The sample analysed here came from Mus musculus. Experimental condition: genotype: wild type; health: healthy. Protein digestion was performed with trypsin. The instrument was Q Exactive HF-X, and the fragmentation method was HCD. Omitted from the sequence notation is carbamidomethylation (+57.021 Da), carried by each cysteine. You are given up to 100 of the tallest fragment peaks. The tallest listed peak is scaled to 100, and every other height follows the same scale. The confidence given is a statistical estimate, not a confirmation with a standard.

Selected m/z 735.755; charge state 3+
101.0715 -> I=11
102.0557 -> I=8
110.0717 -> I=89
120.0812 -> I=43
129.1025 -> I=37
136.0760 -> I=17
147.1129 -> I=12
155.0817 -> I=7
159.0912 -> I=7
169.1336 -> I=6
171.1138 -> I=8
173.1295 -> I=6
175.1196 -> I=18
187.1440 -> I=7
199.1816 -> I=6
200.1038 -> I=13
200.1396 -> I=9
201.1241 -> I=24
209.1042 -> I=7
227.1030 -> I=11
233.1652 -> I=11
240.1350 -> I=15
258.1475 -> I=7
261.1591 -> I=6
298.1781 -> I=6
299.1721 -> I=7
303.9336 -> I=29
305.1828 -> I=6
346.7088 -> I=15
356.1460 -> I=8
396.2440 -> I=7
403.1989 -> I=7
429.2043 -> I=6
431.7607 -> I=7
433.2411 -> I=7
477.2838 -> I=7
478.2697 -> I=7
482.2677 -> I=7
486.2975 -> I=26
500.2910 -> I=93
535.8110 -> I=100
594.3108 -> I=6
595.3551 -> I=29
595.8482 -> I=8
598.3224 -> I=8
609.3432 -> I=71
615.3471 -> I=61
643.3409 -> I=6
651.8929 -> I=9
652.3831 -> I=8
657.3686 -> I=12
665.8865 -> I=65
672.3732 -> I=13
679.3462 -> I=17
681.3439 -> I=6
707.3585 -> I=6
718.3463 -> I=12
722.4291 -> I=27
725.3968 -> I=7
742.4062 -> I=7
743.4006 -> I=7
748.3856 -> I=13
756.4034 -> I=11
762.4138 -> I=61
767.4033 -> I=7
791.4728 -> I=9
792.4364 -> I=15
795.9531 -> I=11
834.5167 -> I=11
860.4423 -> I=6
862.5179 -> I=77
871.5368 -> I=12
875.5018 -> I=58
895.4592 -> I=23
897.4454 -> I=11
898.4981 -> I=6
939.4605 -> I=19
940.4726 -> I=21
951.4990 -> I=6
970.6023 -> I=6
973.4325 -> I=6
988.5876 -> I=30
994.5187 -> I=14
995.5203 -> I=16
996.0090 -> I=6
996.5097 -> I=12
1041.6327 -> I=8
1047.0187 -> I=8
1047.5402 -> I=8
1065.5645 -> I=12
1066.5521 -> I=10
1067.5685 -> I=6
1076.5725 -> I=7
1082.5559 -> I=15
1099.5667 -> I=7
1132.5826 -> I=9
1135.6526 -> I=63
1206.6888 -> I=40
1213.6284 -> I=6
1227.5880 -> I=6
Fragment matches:
mz,ion
175.1196,y1
615.3471,y5
762.4138,y6
875.5018,y7
988.5876,y8
1135.6526,y9
1206.6888,y10
672.3732,y11++
482.2677,b4
595.3551,b5
298.1781,b5++
346.7088,b6++
791.4728,b7
396.2440,b7++
862.5179,b8
431.7607,b8++
500.2910,b9++
535.8110,b10++
609.3432,b11++
665.8865,b12++
722.4291,b13++
795.9531,b14++
598.3224,y5-NH3
299.1721,y5-H2O++
657.3686,b12-NH3++
834.5167,a8
171.1138,int(VA)
209.1042,int(AH)
227.1030,int(PE)
233.1652,int(FL-CO)
261.1591,int(FL)
102.0557,imm E
110.0717,imm H
120.0812,imm F
Peptide call: RVPELPVAHAFLLFPTIER
Estimated confidence: confident
Also possible: none
Molecular formula: C105H165N27O25
Calculated monoisotopic mass: 2204.2470 Da
Cleavages seen: 12 of 18
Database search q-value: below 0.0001
From protein: Lipid droplet-associated hydrolase (Ldah, A0AAR0Q0P9)
Position in protein: 152-170
Protein's organism: Mus musculus
Precursor neutral mass: 2204.243 Da
Stretches of unproven order: R1-E4, P15-E18